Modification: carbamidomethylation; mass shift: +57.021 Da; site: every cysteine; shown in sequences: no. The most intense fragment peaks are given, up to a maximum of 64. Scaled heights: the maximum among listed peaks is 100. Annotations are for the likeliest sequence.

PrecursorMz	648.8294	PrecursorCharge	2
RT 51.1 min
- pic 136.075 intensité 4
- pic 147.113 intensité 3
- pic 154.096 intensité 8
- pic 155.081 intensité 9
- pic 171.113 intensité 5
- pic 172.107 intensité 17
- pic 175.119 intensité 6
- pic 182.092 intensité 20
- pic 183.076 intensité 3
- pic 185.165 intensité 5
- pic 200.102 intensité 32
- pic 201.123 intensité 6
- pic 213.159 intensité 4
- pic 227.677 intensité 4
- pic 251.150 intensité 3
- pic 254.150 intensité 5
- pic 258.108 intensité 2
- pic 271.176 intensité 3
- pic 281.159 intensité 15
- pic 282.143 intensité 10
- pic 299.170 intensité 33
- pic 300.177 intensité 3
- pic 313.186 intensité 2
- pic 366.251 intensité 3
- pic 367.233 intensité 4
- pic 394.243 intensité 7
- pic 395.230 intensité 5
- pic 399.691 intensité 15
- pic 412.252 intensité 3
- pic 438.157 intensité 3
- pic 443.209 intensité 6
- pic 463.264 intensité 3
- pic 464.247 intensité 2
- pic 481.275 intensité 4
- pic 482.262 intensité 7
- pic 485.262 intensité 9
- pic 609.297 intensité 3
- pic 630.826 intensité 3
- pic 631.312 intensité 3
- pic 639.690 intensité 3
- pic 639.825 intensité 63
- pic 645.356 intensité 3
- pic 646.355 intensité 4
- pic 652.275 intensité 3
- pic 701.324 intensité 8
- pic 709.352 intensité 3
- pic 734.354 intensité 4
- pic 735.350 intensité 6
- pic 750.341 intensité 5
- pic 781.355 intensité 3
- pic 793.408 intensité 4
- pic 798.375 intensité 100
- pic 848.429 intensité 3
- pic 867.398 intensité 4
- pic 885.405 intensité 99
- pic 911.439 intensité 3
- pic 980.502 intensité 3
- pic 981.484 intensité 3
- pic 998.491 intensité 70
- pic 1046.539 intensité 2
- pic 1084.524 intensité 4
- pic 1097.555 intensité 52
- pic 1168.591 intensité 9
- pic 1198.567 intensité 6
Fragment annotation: y1+ at 175.119; y5+ at 701.324; y6+ at 798.375; y6++ at 399.691; y7+ at 885.405; y7++ at 443.209; y8+ at 998.491; y9+ at 1097.555; y10+ at 1168.591; b2+ at 200.102; b3+ at 299.170; b4+ at 412.252; y6-NH3+ at 781.355; y7-H2O+ at 867.398; b2-H2O+ at 182.092; b2-NH3+ at 183.076; b3-H2O+ at 281.159; b3-NH3+ at 282.143; b4-H2O+ at 394.243; b4-NH3+ at 395.230; b5-H2O+ at 481.275; b5-NH3+ at 482.262; a2+ at 172.107; a3+ at 271.176; precursor-H2O++ at 639.825; internal-AV at 171.113; internal-VL-CO at 185.165; internal-LS at 201.123; internal-VL at 213.159; Imm-Y at 136.075
Rank 1: QAVLSPSEYFR (very high, 99%)
Error: -5.2 ppm
Backbone bonds with an ion: 7 of 10
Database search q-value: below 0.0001
Source protein: IgGFc-binding protein (FCGBP, Q9Y6R7)
Protein positions: 5064-5074
Observed mass: 1295.644 Da

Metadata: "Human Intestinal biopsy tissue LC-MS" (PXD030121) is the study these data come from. The sample was prepared from Homo sapiens. The digest was prepared with trypsin. Acquisition: HCD on Orbitrap Exploris 480.